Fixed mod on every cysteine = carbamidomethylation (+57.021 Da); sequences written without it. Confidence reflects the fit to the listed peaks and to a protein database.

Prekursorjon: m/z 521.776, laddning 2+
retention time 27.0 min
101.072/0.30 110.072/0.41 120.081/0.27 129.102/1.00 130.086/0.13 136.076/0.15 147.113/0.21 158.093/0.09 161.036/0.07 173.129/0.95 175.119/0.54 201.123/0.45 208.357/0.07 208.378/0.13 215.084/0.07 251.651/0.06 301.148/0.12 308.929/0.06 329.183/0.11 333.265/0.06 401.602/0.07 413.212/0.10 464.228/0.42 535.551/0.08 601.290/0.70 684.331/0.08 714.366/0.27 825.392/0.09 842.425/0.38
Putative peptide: SIQIHGTMR
Confidence: 0.99
Mods: none | Elemental formula: C43H75N15O13S | Calculated mass: 1041.5389 Da | Intensity explained: 65% | Bond coverage: 5 of 8 | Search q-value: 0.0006 | Observed mass: 1041.537 Da | Residues whose order the peaks leave open: S1-I2, G6-M8
Fragment annotation: 173.129 -> a2, 601.290 -> y5, 175.119 -> y1, 201.123 -> b2, 464.228 -> y4, 110.072 -> imm H, 842.425 -> y7, 101.072 -> imm Q, 714.366 -> y6, 301.148 -> y5²⁺, 329.183 -> b3, 413.212 -> y7-NH3²⁺, 158.093 -> y1-NH3

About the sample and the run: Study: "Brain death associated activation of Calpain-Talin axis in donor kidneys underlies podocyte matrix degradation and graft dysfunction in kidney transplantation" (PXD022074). The sample is from Homo sapiens. Recorded for this sample: run type: fraction series; material: kidney cortex biopsy, pooled; fraction: gel slice 08. The digesting enzyme was trypsin. MS used: Q Exactive HF.